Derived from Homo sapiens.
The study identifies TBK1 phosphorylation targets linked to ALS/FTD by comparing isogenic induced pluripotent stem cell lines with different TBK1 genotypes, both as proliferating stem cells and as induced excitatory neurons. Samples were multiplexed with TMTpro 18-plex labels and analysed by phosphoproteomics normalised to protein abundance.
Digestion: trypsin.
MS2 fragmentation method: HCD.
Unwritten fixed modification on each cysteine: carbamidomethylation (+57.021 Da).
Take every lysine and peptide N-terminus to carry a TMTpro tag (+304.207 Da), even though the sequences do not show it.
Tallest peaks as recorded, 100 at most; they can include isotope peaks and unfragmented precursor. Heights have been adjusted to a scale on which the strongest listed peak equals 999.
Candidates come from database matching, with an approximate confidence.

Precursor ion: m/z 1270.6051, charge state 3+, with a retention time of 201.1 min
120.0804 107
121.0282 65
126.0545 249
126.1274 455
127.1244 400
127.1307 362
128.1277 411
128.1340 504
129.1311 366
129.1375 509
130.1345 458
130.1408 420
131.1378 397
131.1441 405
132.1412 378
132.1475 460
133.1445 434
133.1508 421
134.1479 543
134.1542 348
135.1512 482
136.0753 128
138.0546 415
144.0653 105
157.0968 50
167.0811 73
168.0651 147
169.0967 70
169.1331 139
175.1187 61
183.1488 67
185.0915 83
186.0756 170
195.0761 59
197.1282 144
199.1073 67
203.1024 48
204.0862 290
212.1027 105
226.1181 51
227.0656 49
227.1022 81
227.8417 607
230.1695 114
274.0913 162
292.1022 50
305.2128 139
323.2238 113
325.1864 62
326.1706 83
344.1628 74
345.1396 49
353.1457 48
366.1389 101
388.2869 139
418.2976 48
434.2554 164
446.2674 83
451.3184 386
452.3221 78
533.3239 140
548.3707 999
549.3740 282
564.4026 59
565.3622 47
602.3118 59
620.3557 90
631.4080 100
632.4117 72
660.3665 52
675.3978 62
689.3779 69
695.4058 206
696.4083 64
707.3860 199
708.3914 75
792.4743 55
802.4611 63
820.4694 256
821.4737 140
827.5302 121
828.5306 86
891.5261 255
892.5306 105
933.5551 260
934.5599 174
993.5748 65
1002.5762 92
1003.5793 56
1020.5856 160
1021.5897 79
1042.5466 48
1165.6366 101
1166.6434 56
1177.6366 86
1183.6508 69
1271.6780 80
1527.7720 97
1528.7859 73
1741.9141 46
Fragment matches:
  451.3184 y1
  548.3707 y2
  695.4058 y3
  891.5261 y5
  446.2674 y5(2+)
  434.2554 b1
  533.3239 b2
  620.3557 b3
  707.3860 b4
  820.4694 b5
  933.5551 b6
  1020.5856 b7
  1183.6508 b8
  1527.7720 b11
  1741.9141 b13
  631.4080 y3-CH4SO
  827.5302 y5-CH4SO
  689.3779 b4-H2O
  802.4611 b5-H2O
  1002.5762 b7-H2O
  1165.6366 b8-H2O
  792.4743 a5
  344.1628 internal PVM[Oxidation]
  345.1396 internal TQD
  136.0753 imm. Y
  305.2128 whole tag
  126.1274 reporter
  127.1244 reporter
  127.1307 reporter
  128.1277 reporter
  128.1340 reporter
  129.1311 reporter
  129.1375 reporter
  130.1345 reporter
  130.1408 reporter
  131.1378 reporter
  131.1441 reporter
  132.1412 reporter
  132.1475 reporter
  133.1445 reporter
  133.1508 reporter
  134.1479 reporter
  134.1542 reporter
  135.1512 reporter
  452.3221 y1 iso1
  549.3740 y2 iso1
  632.4117 y3-CH4SO iso1
  696.4083 y3 iso1
  708.3914 b4 iso1
  821.4737 b5 iso1
  828.5306 y5-CH4SO iso1
  892.5306 y5 iso1
  934.5599 b6 iso1
  1003.5793 b7-H2O iso1
  1021.5897 b7 iso1
  1166.6434 b8-H2O iso1
  1528.7859 b11 iso1
Peptide call: EVSSLLSYTQDLTGDGDGEDGDGSDTPVM[Oxidation]PK
Reliability: 0.99
Close rivals: none found
Molecular formula: C147[13C]14H255N35[15N]4O64S
Monoisotopic mass: 3808.7970 Da
Intensity explained: 74%
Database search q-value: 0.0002
Source protein: DNA (cytosine-5)-methyltransferase 3B (DNMT3B, Q9UBC3)
Position in protein: 59-89
Precursor neutral mass: 3808.793 Da
Order not fixed by the main ion series: T9-D11, L12-T13, G14-T26, P27-V28